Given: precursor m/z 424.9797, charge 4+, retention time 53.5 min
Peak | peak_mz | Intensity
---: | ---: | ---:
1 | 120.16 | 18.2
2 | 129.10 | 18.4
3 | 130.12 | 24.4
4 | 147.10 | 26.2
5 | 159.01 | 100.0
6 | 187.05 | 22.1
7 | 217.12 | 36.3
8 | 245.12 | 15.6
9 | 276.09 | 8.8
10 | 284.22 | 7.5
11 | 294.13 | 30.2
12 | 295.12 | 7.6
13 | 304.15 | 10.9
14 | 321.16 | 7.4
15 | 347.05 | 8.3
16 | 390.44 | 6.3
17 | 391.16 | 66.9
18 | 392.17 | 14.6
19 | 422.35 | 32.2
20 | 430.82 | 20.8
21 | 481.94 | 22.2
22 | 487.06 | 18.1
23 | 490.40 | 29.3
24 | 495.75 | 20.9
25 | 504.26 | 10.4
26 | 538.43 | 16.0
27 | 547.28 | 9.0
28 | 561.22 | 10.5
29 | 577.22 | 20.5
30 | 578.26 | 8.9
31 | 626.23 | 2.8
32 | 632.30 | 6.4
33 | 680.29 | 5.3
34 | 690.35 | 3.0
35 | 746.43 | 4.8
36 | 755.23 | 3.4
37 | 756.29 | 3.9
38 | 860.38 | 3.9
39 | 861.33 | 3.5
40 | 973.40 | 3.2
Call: RFKEANNFLWPFK (confident, 99%)
Mods: none; Elemental formula: C83H117N21O18; Theoretical neutral mass: 1695.8885 Da; Error: +0.7 ppm; Intensity explained: 67%; Bond coverage: 11 of 12; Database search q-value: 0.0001; Stretches of unproven order: R1-F2
Fragment assignments:
| m/z | ion |
|---|---|
| 147.10 | y1+ |
| 294.13 | y2+ |
| 391.16 | y3+ |
| 577.22 | y4+ |
| 690.35 | y5+ |
| 304.15 | b2+ |
| 217.12 | b3++ |
| 561.22 | b4+ |
| 632.30 | b5+ |
| 746.43 | b6+ |
| 860.38 | b7+ |
| 430.82 | b7++ |
| 504.26 | b8++ |
| 130.12 | y1-NH3+ |
| 129.10 | a1+ or y1-H2O+ |
| 276.09 | a2+ or y2-H2O+ |
| 495.75 | b8-NH3++ or b8-H2O++ |
| 120.16 | imm F |
| 159.01 | imm W |
| 392.17 | y3+ M+1 |
| 578.26 | y4+ M+1 |

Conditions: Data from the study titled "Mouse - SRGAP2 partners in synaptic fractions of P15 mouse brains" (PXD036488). Species of origin: Mus musculus. Conditions of this sample: strain: Swiss; material: brain synaptic membrane fraction; time: postnatal day 15; extract: co-immunoprecipitation, on-bead tryptic digest. For digestion, trypsin was used. These are HCD spectra acquired on Orbitrap Fusion. Expect fragment mass errors of up to 0.5 m/z.